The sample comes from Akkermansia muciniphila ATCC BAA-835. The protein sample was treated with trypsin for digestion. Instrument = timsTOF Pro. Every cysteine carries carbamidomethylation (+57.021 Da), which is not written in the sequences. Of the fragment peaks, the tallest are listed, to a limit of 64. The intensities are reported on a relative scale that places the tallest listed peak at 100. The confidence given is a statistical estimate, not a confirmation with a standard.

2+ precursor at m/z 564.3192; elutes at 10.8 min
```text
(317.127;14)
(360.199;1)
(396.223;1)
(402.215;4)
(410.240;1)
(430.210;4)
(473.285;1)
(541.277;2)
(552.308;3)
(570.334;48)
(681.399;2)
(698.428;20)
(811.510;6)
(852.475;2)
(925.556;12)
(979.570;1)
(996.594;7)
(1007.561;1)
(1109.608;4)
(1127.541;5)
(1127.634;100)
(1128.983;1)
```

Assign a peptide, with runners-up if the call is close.
MANIKPLGQR 99%

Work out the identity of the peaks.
{"parent": 1127.634, "y5": 570.334, "y6": 698.428, "b3": 317.127, "y8": 925.556, "y9": 996.594, "y7": 811.510, "b4": 430.210, "a4": 402.215, "y6-NH3": 681.399, "b5-NH3": 541.277, "y3": 360.199, "y4": 473.285, "y9-NH3": 979.570, "internal PLGQ": 396.223}

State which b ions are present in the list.
b3 and b4.

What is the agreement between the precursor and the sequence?
The m/z should be 564.3213 in theory, so the error is -3.8 ppm.